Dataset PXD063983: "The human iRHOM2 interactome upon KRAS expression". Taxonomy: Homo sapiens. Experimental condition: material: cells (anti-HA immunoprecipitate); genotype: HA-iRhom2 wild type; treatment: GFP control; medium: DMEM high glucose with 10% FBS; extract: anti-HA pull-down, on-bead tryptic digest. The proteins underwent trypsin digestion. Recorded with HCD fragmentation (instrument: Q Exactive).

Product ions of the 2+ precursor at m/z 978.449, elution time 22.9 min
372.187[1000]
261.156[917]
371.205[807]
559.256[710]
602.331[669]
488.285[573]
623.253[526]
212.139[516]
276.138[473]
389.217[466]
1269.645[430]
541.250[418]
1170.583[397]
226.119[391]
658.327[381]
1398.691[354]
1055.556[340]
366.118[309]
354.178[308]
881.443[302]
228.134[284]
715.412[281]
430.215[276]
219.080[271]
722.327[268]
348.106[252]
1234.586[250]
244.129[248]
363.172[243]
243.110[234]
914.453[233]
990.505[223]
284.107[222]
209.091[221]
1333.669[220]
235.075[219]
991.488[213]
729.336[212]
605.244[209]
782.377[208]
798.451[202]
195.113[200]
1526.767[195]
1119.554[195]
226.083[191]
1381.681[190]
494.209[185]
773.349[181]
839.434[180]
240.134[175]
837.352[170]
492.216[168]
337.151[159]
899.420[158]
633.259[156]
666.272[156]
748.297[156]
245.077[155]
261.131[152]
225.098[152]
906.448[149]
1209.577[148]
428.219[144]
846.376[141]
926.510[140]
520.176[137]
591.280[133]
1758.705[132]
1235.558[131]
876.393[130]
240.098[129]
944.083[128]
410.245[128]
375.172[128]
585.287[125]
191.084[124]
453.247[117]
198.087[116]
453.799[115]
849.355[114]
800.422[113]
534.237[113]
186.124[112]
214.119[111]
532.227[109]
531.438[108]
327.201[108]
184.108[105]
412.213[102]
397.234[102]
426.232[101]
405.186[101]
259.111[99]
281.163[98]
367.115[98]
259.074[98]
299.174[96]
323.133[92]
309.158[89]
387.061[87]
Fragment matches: y2 = 261.16; y3 = 389.22; y4 = 488.29; y5 = 602.33; y6 = 715.41; y8 = 990.51; y9 = 1119.55; y10 = 1234.59; b2 = 235.08; b3 = 366.12; b4 = 494.21; b5 = 623.25; b6 = 722.33; b7 = 837.35; y2-NH3 = 244.13; y3-H2O = 371.21; y3-NH3 = 372.19; y7-CH4SO = 798.45; y8-CH4SO = 926.51; y9-CH4SO = 1055.56; y10-CH4SO = 1170.58; y11-CH4SO = 1269.65; y11-H2O^2 = 658.33; y12-CH4SO = 1398.69; b3-H2O = 348.11; b4-CH4SO = 430.22; b5-CH4SO = 559.26; b5-H2O = 605.24; b7-CH4SO = 773.35; int. LNV = 327.20; int. M(ox)LN = 375.17; int. DEQM(ox) = 520.18
Rank 1: M(ox)SMKEVDEQM(ox)LNVQNK - tentative; or MSM(ox)KEVDEQM(ox)LNVQNK - tentative
Observed mass: 1954.883 Da